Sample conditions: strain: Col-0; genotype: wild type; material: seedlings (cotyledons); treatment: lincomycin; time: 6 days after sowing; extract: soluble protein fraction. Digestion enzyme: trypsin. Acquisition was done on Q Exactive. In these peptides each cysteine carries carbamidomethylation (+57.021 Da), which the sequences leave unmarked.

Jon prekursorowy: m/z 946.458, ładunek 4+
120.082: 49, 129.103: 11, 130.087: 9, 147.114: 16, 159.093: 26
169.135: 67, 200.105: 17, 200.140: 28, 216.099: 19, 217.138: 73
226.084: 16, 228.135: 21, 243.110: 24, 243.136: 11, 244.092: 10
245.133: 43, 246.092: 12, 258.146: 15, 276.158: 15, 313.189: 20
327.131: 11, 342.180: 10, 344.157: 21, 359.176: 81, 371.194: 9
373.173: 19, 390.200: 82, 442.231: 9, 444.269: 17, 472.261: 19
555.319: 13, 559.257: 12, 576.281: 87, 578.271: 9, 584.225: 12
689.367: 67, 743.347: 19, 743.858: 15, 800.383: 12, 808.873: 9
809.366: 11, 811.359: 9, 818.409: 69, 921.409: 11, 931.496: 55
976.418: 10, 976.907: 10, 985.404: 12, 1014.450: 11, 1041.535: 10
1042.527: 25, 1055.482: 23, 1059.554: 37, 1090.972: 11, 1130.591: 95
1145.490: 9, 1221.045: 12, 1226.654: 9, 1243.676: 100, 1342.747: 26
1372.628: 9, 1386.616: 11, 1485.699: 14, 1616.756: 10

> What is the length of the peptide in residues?
It contains 33 residues.

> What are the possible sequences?
LMNLGCATGHPSFVMSCSFTNQVIAQLELWNEK
Chance of being right: 99%

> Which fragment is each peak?
y10 = 1243.676, y9 = 1130.591, y4 = 576.281, y3 = 390.200, b3 = 359.176, a2 = 217.138, y6 = 818.409, y5 = 689.367, y7 = 931.496, F immonium = 120.082, b2 = 245.133, y8 = 1059.554, internal NL-CO = 200.140, W immonium = 159.093, y11 = 1342.747, y8-NH3 = 1042.527, internal NQ = 243.110, b10 = 1055.482, internal TNQ = 344.157, internal NL = 228.135, internal IAQ = 313.189, internal TN = 216.099, y3-NH3 = 373.173, b4 = 472.261, b14^2+ = 743.347, internal AQ = 200.105, a4 = 444.269, y1 = 147.114, internal NE-H2O = 226.084, y2 = 276.158, y2-H2O = 258.146, b14 = 1485.699, internal MN = 246.092, y4-NH3 = 559.257, b22^2+ = 1221.045, y1-H2O = 129.103, b20-H2O^2+ = 1090.972, internal LE = 243.136, internal NE = 244.092, internal NQV = 342.180, b15 = 1616.756, y8-H2O = 1041.535, b15^2+ = 808.873, y10-NH3 = 1226.654, internal AQLE = 442.231, internal QLE = 371.194, y1-NH3 = 130.087

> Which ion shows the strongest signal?
For m/z 1243.676, the assignment is y10: the last 10 residues (IAQLELWNEK), charge 1+.

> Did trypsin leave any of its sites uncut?
No.